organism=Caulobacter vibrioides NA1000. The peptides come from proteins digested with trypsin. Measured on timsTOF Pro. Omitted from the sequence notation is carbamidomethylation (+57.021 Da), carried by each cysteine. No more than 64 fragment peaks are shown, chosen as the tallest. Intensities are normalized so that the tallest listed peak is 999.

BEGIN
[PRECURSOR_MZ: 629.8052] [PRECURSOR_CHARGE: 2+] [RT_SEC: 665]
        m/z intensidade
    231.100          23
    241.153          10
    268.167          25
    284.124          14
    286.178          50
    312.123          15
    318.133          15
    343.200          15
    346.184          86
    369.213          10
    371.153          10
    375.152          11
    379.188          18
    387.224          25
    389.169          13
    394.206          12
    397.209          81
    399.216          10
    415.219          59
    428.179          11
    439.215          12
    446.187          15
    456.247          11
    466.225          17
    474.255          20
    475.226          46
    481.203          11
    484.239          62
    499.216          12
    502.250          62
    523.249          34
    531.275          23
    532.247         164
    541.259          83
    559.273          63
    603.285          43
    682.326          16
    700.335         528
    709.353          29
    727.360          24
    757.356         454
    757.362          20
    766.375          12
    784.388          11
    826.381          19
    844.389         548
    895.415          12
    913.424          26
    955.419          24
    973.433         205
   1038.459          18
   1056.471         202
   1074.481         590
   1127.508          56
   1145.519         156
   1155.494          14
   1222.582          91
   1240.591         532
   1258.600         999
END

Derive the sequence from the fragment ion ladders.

The uncharged mass of the precursor at m/z 629.8052 (2+) is 1257.596 Da.

y ladder from the C-terminus, baseline water + proton = 19.018:
y? 346.184: +327.166 = a gap, left open
y? 475.226: +129.042 = E
y? 532.247: +57.021 = G
y? 603.285: +71.038 = A
y? 700.335: +97.050 = P
y? 757.356: +57.021 = G
y? 844.389: +87.033 = S
y? 973.433: +129.044 = E
y? 1074.481: +101.048 = T
y? 1145.519: +71.038 = A
Last y -> MH+ (whole peptide): 113.08 = L/I

Reading the b ions from the N-terminus, with a proton (1.007) as the start:
b? 286.178: +285.171 = a gap, left open
b? 415.219: +129.041 = E
b? 502.250: +87.031 = S
b? 559.273: +57.023 = G
b? 727.360: +168.087 = a gap that could be A + P
b? 784.388: +57.028 = G
b? 913.424: +129.036 = E
The last b ion falls 327.17 short of MH+ minus water, which corresponds to a gap, left open

Sequence with mass gaps: LATESGPAGE<gap 327.166>. Mass does not tell L from I, so L stands for either.

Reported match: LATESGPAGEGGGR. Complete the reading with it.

327.166 = GGGR (calculated 327.166)
The peptide's calculated mass is 1257.595 Da.

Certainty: almost certain, 99%
Labelled peaks: 231.100 (int. TE) | 268.167 (b3-H2O) | 286.178 (b3) | 346.184 (y4) | 371.153 (int. ESGP) | 375.152 (int. TESG) | 379.188 (y9^2) | 387.224 (a4) | 389.169 (int. ATES) | 397.209 (b4-H2O) | 415.219 (b4) | 474.255 (a5) | 475.226 (y5) | 484.239 (b5-H2O) | 502.250 (b5) | 531.275 (a6) | 532.247 (y6) | 541.259 (b6-H2O) | 559.273 (b6) | 603.285 (y7) | 682.326 (y8-H2O) | 700.335 (y8) | 709.353 (b8-H2O) | 727.360 (b8) | 757.356 (y9) | 766.375 (b9-H2O) | 784.388 (b9) | 826.381 (y10-H2O) | 844.389 (y10) | 895.415 (b10-H2O) | 913.424 (b10) | 955.419 (y11-H2O) | 973.433 (y11) | 1056.471 (y12-H2O) | 1074.481 (y12) | 1127.508 (y13-H2O) | 1145.519 (y13) | 1258.600 (prec)